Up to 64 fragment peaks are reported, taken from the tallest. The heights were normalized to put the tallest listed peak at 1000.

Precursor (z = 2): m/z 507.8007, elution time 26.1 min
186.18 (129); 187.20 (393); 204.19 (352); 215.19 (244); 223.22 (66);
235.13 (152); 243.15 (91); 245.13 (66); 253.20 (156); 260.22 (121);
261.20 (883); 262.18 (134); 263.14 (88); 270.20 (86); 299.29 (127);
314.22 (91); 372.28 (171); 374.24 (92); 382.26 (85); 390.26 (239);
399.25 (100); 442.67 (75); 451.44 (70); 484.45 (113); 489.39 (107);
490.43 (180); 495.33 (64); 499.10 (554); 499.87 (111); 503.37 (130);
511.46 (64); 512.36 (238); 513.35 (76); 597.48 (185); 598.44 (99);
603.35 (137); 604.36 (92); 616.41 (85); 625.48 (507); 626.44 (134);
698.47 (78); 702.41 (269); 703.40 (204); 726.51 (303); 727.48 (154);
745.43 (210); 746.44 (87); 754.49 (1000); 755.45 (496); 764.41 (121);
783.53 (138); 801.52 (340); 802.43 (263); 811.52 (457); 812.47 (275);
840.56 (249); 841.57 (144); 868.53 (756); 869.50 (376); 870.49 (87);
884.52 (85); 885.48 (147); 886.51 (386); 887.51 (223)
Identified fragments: 754.49 (b6), 261.20 (y3), 868.53 (b8), 499.10 (p-H2O++), 625.48 (b5), 755.45 (b6 isotope), 811.52 (b7), 869.50 (b8 isotope), 204.19 (y2), 812.47 (b7 isotope), 840.56 (a8), 390.26 (y4), 512.36 (b4), 745.43 (y7), 597.48 (a5), 372.28 (y4-H2O), 253.20 (b2-NH3), 783.53 (a7), 626.44 (b5 isotope), 503.37 (y5), 186.18 (y2-H2O), 399.25 (b3), 243.15 (y3-H2O), 746.44 (y7 isotope), 270.20 (b2), 382.26 (b3-NH3), 616.41 (y6), 884.52 (y8-NH3), 513.35 (b4 isotope), 451.44 (y8++), 495.33 (b4-NH3)
Possible identities:
  LREILEGGK - near certain
Molecular formula: C44H79N13O14
Mass error: -0.1 ppm
Intensity explained: 62%
Bond coverage: 8 of 8
Measured neutral mass: 1013.587 Da
Order not fixed by the main ion series: none

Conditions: The digestion used trypsin. MS instrument: Orbitrap Fusion Lumos | fragmentation: HCD. Fragments were measured at unit resolution, so match them within 0.5 m/z.